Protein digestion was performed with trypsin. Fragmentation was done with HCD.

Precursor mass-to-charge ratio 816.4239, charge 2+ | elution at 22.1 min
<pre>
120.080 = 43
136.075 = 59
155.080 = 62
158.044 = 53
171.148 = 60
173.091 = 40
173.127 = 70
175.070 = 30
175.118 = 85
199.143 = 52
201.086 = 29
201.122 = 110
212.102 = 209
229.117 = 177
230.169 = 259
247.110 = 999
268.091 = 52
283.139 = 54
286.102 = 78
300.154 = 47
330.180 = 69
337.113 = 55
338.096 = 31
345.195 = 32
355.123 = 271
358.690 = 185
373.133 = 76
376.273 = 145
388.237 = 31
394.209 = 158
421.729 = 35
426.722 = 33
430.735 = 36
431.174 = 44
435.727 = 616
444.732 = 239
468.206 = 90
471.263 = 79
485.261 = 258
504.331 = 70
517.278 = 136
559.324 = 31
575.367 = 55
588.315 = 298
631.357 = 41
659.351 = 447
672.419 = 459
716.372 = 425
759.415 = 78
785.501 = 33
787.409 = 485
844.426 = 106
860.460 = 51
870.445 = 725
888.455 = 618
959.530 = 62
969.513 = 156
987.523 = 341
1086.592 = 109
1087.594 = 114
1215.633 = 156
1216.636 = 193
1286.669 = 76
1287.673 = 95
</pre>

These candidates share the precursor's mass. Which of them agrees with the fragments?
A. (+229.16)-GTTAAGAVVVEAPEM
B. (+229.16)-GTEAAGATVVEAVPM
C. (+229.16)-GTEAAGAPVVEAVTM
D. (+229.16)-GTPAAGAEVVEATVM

Choose B, (+229.16)-GTEAAGATVVEAVPM.

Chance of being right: 0.99
Marked peaks:
- 247.110: y2
- 870.445: b8-H2O
- 888.455: b8
- 787.409: b7
- 659.351: b5
- 716.372: b6
- 987.523: b9
- 588.315: b4
- 230.169: tag ion
- 1216.636: b11 13C
- 229.117: internal-VE
- 969.513: b9-H2O
- 1215.633: b11
- 517.278: b3
- 1087.594: b10 13C
- 201.122: internal-TV
- 1086.592: b10
- 1287.673: b12 13C
- 759.415: a7
- 1286.669: b12
- 173.127: internal-TV-CO
- 155.080: internal-AT-H2O
- 959.530: a9
- 171.148: internal-VV-CO
- 199.143: internal-VV
- 860.460: a8
- 300.154: internal-VEA
- 631.357: a5
- 173.091: internal-AT
- 388.237: b2
- 201.086: internal-EA